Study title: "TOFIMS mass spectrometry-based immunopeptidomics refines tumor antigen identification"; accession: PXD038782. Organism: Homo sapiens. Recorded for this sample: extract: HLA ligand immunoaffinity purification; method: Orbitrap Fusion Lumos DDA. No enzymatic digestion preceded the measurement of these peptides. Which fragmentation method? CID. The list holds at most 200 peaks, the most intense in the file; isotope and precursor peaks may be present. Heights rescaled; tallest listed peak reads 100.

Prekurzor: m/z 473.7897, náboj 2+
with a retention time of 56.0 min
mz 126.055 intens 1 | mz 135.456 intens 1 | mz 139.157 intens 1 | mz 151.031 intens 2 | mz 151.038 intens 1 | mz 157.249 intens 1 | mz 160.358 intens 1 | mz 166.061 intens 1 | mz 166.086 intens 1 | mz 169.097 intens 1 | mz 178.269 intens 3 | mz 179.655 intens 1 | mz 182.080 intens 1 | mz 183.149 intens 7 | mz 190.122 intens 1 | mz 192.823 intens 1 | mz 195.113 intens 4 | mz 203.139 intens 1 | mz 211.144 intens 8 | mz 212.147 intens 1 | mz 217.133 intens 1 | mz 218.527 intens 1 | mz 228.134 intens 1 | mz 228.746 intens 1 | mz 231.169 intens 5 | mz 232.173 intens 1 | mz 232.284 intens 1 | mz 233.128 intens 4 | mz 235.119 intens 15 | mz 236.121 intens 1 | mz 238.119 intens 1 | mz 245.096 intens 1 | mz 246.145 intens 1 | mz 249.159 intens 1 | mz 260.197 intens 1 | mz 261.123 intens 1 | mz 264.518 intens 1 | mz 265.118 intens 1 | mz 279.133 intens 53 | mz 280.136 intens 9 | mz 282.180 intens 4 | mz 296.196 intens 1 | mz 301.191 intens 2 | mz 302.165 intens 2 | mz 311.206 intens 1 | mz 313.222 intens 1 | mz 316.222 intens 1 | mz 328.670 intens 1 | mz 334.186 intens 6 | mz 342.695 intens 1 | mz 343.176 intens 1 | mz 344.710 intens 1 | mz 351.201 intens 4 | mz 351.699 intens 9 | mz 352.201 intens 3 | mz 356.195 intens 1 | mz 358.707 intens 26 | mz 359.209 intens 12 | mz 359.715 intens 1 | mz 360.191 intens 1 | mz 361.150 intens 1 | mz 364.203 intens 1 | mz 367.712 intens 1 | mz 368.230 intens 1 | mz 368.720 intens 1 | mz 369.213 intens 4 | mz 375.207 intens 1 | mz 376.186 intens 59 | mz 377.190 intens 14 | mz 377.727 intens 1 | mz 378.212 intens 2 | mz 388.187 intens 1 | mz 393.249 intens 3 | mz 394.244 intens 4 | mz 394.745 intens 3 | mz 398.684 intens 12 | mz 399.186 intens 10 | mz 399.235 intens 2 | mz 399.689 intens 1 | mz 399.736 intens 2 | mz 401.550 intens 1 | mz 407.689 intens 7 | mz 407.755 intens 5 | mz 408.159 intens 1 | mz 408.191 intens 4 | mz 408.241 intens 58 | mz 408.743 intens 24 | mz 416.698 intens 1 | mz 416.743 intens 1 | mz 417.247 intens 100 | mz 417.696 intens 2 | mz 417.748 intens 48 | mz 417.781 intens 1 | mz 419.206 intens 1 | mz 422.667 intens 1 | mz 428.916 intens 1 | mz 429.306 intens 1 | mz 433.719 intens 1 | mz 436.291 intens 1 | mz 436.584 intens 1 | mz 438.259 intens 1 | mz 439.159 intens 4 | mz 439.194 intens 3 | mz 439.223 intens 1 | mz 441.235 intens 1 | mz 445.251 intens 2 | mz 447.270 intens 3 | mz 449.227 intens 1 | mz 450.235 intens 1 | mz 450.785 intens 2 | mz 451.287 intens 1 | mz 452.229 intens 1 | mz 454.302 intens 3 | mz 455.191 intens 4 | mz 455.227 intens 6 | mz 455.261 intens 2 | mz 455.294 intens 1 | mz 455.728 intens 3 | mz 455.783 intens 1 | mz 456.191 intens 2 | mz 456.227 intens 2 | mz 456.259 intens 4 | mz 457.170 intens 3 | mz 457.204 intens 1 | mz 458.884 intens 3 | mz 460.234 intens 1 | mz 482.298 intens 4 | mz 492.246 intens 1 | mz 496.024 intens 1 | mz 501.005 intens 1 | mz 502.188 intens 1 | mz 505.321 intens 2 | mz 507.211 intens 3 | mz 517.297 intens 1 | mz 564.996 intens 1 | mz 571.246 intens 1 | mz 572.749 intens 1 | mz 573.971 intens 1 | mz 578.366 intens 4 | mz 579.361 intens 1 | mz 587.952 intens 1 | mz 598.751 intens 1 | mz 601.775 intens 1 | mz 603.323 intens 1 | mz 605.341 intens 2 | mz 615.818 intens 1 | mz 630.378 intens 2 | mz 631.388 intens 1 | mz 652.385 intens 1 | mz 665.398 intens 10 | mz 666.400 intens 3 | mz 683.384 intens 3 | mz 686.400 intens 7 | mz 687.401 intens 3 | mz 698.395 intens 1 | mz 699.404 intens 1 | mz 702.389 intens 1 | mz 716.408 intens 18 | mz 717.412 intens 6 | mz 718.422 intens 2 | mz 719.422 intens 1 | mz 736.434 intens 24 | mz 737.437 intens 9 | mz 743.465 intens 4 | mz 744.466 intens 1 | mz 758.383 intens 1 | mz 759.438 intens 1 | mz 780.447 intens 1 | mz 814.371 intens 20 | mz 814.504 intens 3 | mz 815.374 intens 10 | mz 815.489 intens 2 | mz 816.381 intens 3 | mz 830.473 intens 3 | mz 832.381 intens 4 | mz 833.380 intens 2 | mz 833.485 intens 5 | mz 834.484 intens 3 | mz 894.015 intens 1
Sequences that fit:
#1 LPASIPHVI [99%]
PTMs: none; Molecular formula: C45H75N11O11; Monoisotopic mass: 945.5648 Da; Bonds covered: 8 of 8; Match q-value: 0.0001; Source protein: Actin-related protein 8 (ACTR8, Q9H981); Residues: 67-75; Taxon: Homo sapiens; Neutral mass: 945.565 Da
Interpreted peaks:
mz,ion
169.097,PA internal
183.149,a2
211.144,b2
212.147,b2 13C
231.169,y2
232.173,y2 13C
235.119,PH internal
236.121,PH internal 13C
282.180,b3
334.186,PHV internal
351.201,b4-H2O
358.707,b7 2+
359.209,b7 2+ 13C
368.230,y3
368.720,y7 2+
369.213,b4
399.235,b8-H2O 2+
399.736,b8-H2O 2+ 13C
408.241,b8 2+
408.743,b8 2+ 13C
417.247,y8 2+
417.748,y8 2+ 13C
447.270,y4-H2O
454.302,a5
482.298,b5
578.366,y5
603.323,PASIPH internal
665.398,y6
666.400,y6 13C
698.395,b7-H2O
699.404,b7-H2O 13C
716.408,b7
717.412,b7 13C
718.422,b7 13C2
719.422,b7 13C3
736.434,y7
737.437,y7 13C
833.485,y8
834.484,y8 13C